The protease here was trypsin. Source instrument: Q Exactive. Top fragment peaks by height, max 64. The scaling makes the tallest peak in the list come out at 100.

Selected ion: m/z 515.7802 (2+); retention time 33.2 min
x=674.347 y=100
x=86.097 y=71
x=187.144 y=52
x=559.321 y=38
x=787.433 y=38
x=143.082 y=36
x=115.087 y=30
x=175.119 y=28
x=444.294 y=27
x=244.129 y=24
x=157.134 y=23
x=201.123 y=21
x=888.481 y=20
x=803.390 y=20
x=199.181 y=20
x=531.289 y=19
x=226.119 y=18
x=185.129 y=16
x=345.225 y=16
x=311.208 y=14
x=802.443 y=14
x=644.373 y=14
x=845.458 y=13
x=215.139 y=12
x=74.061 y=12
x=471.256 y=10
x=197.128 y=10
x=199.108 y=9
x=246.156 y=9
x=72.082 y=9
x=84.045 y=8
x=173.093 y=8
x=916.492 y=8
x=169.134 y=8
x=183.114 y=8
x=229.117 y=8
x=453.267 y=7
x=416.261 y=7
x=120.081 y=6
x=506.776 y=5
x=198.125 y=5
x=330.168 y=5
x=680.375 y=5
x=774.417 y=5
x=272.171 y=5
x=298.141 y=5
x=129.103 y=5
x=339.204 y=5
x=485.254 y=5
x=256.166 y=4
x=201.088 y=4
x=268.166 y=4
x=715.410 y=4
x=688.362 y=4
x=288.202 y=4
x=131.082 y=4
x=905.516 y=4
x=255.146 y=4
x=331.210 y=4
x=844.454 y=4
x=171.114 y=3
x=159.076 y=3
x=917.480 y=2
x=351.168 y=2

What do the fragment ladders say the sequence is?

From precursor m/z 515.7802 and charge 2+, the neutral mass comes to 1029.546 Da.

y ladder as read from the C-terminus, with water plus a proton (19.018) as the base:
y1 175.119: +156.101 = R
y2 246.156: +71.037 = A
y3 345.225: +99.069 = V
y4 444.294: +99.069 = V
y5 559.321: +115.027 = D
y6 674.347: +115.026 = D
y7 787.433: +113.086 = L/I
y8 888.481: +101.048 = T
The whole peptide (MH+) lies 142.07 above the last y ion, matching tentatively A + A

b ladder from the N-terminus, baseline proton = 1.007:
b2 143.082: +142.075 = tentatively A + A
b3 244.129: +101.047 = T

That gives <142.075>TLDDVVAR; these steps do not settle the rest. L = Leu or Ile.

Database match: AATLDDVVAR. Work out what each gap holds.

The gap of 142.075 is AA, calculated 142.074.
Its calculated mass is 1029.545 Da, and the precursor gives 1029.546.

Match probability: 99%
Peak assignments:
mz,ion
674.347,y6
86.097,imm L/I
187.144,int. TL-CO
559.321,y5
787.433,y7
143.082,b2
115.087,a2
175.119,y1
444.294,y4
244.129,b3
888.481,y8
226.119,b3-H2O
345.225,y3
215.139,int. TL
74.061,imm T
471.256,y9-H2O 2+
197.128,int. TL-H2O
246.156,y2
72.082,imm V
173.093,int. AT
506.776,p-H2O 2+
330.168,int. TLD
339.204,b4-H2O
171.114,int. VA
Further peaks fit a co-eluting peptide: EVSALDIQR/2 at m/z 515.78, with b2 229.117, y3 416.261, y4 531.289, y5 644.373, y6 715.410, y7 802.443